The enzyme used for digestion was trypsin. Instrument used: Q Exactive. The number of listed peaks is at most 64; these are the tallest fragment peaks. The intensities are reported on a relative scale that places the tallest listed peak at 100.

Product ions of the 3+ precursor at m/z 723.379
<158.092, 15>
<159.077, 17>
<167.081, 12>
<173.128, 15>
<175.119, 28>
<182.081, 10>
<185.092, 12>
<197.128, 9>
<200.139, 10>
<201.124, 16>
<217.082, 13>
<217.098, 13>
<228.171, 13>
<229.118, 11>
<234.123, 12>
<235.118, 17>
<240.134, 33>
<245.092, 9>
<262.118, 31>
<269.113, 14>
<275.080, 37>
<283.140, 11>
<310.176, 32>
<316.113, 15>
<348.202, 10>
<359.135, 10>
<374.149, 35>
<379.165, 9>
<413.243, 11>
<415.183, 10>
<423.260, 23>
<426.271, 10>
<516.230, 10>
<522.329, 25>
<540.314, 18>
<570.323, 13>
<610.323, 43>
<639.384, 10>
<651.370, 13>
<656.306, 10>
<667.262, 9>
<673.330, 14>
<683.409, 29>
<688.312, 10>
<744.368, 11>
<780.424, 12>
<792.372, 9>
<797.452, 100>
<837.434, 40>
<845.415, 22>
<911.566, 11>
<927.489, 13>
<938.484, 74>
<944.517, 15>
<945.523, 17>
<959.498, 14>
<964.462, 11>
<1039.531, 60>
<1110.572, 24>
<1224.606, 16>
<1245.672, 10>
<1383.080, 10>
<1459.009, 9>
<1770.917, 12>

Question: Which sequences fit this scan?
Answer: GTVKPSLNFNATTDAEVLYK
Match confidence: very strong, 99%

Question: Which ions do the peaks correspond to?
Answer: b2 at 159.077 | int(PS-H2O) at 167.081 | int(TV-CO) at 173.128 | int(PS) at 185.092 | int(TV) at 201.124 | int(TD) at 217.082 | int(VK) at 228.171 | int(EV) at 229.118 | int(NF-CO) at 234.123 | b3-H2O at 240.134 | int(NF) at 262.118 | y2 at 310.176 | int(DAE) at 316.113 | int(AEVL) at 413.243 | int(DAEV) at 415.183 | y3 at 423.260 | int(TVKP) at 426.271 | y4 at 522.329 | b6 at 570.323 | y5 at 651.370 | int(PSLNFN) at 673.330 | b7 at 683.409 | b8-NH3 at 780.424 | b8 at 797.452 | y7 at 837.434 | b9-NH3 at 927.489 | y8 at 938.484 | b9 at 944.517 | b9 isotope at 945.523 | y9 at 1039.531 | y10 at 1110.572 | y11 at 1224.606